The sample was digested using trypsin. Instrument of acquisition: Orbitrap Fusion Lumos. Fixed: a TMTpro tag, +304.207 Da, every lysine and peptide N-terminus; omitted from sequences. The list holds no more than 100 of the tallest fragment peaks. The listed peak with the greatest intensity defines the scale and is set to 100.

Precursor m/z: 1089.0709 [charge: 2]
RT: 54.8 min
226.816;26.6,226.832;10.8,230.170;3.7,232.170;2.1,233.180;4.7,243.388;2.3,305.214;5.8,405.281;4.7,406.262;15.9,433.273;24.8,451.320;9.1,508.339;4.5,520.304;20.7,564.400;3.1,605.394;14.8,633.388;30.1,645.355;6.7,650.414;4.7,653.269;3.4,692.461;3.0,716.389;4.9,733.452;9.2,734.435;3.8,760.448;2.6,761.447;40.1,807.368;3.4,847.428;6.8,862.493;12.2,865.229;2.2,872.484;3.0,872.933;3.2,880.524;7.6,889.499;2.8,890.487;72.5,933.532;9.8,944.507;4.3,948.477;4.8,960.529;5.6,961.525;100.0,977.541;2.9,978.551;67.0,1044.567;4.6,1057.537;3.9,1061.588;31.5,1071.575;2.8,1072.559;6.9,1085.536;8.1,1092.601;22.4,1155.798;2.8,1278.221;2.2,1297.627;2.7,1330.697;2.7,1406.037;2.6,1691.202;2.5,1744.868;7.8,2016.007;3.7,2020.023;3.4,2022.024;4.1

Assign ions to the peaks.
y1	451.320
y2	564.400
y3	692.461
y5	880.524
y7	1092.601
y9	1330.697
y13	1744.868
y13 2+	872.933
b1	433.273
b3	645.355
b4	716.389
b5	847.428
b6	948.477
b7	1085.536
b9	1297.627
b12 2+	807.368
y6-H2O	977.541
a1	405.281
a7	1057.537
intact tag	305.214

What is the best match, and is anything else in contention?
{"QPDAMTHPDGMQIK": "99%"}

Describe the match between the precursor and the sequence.
The deviation from the calculated m/z of 1089.0706 is +0.3 ppm.

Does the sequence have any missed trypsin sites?
None were missed.

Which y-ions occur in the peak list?
y1, y2, y3, y5, y7, y9 and y13.